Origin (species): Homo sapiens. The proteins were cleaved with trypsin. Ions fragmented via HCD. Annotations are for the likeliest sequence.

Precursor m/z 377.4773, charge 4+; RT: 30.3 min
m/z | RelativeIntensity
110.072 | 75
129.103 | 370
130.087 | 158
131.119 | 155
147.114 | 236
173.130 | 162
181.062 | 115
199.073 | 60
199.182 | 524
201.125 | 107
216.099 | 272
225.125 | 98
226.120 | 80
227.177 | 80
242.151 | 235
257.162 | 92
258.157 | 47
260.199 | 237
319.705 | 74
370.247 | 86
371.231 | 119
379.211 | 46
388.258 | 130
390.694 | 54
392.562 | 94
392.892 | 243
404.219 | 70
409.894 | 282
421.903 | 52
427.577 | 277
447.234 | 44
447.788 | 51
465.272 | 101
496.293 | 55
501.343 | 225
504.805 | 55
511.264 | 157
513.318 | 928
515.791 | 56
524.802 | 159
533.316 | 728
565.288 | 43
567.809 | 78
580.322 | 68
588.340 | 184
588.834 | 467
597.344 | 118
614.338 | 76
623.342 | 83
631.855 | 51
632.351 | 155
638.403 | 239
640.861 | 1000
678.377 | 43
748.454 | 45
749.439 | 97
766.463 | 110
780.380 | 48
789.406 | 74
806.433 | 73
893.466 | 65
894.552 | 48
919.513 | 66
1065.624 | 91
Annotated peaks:
640.861: y_11^2+
533.316: y_9^2+
199.182: a_2
588.834: y_10-NH3^2+
129.103: y_1-H2O
427.577: y_11^3+
216.099: int SQ
638.403: y_5
260.199: y_2
147.114: y_1
242.151: int LQ
501.343: y_4
173.130: int IS-CO
524.802: y_9-NH3^2+
130.087: y_1-NH3
632.351: y_11-NH3^2+
388.258: y_3
371.231: y_3-NH3
597.344: y_10^2+
766.463: y_6
201.125: int IS
465.272: y_12^3+
749.439: y_6-NH3
257.162: int KQ
1065.624: y_9
370.247: y_3-H2O
227.177: b_2
110.072: immonium H
319.705: y_5^2+
504.805: y_8^2+
496.293: y_8-NH3^2+
631.855: y_11-H2O^2+
894.552: y_7
379.211: int QHL
Proposed peptide: IISQGNKQHLQLK
Conf.: 0.99
Close rivals: nothing close
PTMs: none
Chemical formula: C66H115N21O19
Theoretical neutral mass: 1505.8678 Da
Precursor error: +8.1 ppm
Intensity explained: 66%
Backbone bonds with an ion: 12 of 12
Source protein: Protocadherin beta-16 (PCDHB16, Q9NRJ7)
Protein positions: 66-78
Precursor neutral mass: 1505.880 Da
Order not fixed by the main ion series: none